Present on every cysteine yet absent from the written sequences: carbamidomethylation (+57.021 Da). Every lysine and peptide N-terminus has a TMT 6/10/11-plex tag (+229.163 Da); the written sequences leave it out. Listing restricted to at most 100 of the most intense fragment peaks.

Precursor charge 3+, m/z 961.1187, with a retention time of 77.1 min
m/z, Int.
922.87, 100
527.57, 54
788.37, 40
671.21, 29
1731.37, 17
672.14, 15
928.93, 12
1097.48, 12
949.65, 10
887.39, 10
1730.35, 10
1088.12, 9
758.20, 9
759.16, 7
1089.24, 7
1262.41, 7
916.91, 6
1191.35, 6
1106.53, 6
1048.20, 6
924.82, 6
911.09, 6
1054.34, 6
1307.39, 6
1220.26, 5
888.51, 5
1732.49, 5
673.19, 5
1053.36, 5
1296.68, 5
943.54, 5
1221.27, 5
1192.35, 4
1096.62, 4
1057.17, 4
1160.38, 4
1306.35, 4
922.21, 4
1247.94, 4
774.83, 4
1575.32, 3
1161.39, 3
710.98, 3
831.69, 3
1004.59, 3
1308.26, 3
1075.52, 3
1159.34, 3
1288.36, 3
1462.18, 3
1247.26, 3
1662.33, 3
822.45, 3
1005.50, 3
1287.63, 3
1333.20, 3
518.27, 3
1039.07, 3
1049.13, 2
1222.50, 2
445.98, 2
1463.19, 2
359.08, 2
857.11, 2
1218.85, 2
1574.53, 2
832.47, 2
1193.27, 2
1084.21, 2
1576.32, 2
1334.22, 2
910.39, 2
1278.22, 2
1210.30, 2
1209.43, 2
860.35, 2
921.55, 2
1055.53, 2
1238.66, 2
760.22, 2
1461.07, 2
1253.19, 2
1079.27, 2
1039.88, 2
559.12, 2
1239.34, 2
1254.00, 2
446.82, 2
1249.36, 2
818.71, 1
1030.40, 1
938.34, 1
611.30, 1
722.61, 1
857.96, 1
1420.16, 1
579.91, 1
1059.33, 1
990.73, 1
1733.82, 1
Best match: QAEDTISNASSQLSS(+79.97)PPTSPQSSPR [70%]; QAEDTISNASSQLS(+79.97)SPPTSPQSSPR [15%]; QAEDTISNASSQLSSPPTS(+79.97)PQSSPR [5%]
The fragments leave the site open.
Measured neutral mass: 2880.334 Da
Interpreted peaks, assuming the first:
y3	359.08
y4	445.98
y10++	527.57
y6	671.21
y6 isotope	672.14
y7	758.20
y14++	774.83
b13++	788.37
b6	887.39
b6 isotope	888.51
precursor-H3PO4+++	928.93
y20++	1054.34
b8	1088.12
b8 isotope	1089.24
b19-H2O++ or b19-NH3++	1097.48
b9	1159.34
y12-H3PO4	1209.43
y11	1220.26
y11 isotope	1221.27
y12	1307.39
y12 isotope	1308.26
b13	1574.53

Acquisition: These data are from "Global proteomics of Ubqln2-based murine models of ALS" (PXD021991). Species listed for the study: Homo sapiens and Mus musculus. Experimental condition: material: hippocampus; tmt channels: Ubqln2 knockout and wild type littermates mixed; method: TMT10-plex SPS-MS3, Orbitrap Fusion; fraction: 5. Digestion was done with trypsin. The spectra were recorded with CID fragmentation. Low-resolution MS/MS; allow 0.5 m/z on fragment masses.